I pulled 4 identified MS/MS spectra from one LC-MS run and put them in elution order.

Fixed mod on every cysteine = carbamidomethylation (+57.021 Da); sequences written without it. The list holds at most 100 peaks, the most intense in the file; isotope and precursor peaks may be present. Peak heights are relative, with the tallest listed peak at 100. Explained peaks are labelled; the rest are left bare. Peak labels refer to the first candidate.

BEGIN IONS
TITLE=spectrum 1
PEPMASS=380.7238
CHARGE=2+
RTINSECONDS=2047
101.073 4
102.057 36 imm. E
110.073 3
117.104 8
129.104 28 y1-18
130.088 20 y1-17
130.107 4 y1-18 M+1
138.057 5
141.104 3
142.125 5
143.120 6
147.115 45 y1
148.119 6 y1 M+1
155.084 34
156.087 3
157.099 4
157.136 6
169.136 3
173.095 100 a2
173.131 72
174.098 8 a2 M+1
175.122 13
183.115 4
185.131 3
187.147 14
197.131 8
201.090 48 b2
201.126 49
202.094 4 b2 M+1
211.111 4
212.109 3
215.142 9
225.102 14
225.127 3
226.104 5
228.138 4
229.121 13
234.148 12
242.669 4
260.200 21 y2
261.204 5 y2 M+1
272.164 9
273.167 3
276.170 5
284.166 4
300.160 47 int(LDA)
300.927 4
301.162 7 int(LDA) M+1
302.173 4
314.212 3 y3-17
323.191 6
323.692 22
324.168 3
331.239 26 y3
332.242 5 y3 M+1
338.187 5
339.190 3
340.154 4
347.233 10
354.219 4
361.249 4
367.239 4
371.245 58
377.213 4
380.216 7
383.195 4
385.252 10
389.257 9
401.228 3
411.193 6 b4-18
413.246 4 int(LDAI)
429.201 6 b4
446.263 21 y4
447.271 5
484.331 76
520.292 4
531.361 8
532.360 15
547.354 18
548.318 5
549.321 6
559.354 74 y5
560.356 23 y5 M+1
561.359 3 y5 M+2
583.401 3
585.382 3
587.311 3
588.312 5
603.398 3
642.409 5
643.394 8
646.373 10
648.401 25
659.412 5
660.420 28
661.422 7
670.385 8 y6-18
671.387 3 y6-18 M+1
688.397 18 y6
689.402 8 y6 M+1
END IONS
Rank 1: AELDAIK at M+1
Certainty: very strong
Theoretical neutral mass: 758.4174 Da
Intensity explained: 44%

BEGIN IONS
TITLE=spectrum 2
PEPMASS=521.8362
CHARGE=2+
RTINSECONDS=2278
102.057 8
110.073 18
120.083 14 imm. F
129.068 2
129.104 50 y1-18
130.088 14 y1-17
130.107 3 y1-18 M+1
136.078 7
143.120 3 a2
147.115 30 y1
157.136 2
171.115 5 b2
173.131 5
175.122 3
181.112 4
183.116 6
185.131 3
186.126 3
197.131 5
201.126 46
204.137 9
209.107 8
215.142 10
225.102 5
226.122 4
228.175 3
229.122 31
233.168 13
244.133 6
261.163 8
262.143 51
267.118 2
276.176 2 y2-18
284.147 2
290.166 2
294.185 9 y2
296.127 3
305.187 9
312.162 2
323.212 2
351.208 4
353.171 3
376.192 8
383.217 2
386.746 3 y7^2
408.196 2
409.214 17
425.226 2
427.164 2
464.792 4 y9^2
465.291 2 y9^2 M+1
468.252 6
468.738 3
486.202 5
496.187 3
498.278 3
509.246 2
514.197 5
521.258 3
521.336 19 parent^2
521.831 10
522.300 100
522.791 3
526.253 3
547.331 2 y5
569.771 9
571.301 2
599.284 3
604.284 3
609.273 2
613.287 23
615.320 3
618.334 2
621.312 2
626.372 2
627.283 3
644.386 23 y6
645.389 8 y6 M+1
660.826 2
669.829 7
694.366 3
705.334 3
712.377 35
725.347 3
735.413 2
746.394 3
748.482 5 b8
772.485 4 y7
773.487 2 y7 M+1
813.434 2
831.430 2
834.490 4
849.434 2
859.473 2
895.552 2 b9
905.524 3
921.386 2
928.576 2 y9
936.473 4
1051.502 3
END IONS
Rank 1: LGVKPGPVFK at M+1
Certainty: very strong
Theoretical neutral mass: 1040.6383 Da
Intensity explained: 25%
Protein: Ribonuclease Z (rnz, A0A1D2LRT5)

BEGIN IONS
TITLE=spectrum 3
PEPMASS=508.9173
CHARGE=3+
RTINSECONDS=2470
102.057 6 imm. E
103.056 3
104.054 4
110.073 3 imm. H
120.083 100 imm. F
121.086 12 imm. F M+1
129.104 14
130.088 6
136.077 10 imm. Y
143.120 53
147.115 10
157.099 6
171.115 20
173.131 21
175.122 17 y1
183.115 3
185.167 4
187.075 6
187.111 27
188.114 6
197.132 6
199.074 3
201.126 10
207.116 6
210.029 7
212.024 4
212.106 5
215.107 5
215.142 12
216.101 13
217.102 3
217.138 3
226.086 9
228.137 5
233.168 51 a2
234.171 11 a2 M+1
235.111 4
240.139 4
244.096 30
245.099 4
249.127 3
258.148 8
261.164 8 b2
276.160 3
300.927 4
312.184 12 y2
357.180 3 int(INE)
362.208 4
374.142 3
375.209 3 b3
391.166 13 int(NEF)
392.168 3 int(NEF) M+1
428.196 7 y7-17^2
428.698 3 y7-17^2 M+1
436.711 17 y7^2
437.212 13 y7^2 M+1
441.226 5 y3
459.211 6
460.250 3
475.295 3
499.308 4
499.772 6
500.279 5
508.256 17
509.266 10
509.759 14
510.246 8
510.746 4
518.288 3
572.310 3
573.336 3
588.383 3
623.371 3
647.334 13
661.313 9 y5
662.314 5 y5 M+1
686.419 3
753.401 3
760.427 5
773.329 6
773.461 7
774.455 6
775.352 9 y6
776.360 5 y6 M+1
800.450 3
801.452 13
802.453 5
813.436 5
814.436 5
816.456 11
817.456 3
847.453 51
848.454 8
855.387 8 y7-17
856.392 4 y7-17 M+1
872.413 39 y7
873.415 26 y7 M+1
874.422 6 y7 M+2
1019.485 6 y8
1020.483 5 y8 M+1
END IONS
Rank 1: FINEFPNGYEHR at M+2
Certainty: very strong
Theoretical neutral mass: 1521.7001 Da
Intensity explained: 42%
Protein: ABC transporter ATP-binding protein (exp, A0A1D2LNV4)

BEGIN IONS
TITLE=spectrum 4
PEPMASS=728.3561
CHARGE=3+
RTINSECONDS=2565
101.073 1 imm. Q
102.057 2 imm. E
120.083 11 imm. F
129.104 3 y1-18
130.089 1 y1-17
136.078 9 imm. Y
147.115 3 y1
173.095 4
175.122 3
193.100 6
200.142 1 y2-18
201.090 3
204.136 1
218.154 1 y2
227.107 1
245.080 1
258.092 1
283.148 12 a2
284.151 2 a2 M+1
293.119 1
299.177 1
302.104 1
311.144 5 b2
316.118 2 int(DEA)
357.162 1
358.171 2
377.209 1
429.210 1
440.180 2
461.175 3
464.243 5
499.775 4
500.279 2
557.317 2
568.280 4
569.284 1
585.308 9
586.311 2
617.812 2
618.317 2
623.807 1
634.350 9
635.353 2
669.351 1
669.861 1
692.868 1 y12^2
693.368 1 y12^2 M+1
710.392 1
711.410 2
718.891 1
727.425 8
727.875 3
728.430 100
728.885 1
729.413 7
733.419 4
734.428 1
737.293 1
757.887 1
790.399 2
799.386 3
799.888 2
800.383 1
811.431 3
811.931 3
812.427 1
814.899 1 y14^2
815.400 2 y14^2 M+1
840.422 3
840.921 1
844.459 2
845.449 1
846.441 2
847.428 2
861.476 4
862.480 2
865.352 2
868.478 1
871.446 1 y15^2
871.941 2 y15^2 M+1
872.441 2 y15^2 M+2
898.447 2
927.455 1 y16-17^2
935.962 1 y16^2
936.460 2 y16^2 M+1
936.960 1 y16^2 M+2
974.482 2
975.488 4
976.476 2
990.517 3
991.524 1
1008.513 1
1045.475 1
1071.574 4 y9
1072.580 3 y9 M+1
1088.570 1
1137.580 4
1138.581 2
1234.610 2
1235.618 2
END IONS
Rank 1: FYELDEANQPQHYNTLAK at M+2
Certainty: strong
Theoretical neutral mass: 2180.0174 Da
Intensity explained: 22%
Another precursor seems to contribute: KNDNIPSEM[+15.9949]FEQVGISTEK, 3+, precursor 728.02. Ions: 377.209 -> y3, 464.243 -> y4, 585.308 -> b5, 634.350 -> y6, 733.419 -> y7, 861.476 -> y8, 1045.475 -> b9

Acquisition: Sample conditions: material: bacterial cells; medium: meat simulation medium; time: exponential growth phase. The enzyme used for digestion was trypsin. The peptide ions were fragmented by HCD; the mass spectrometer was Q Exactive HF-X.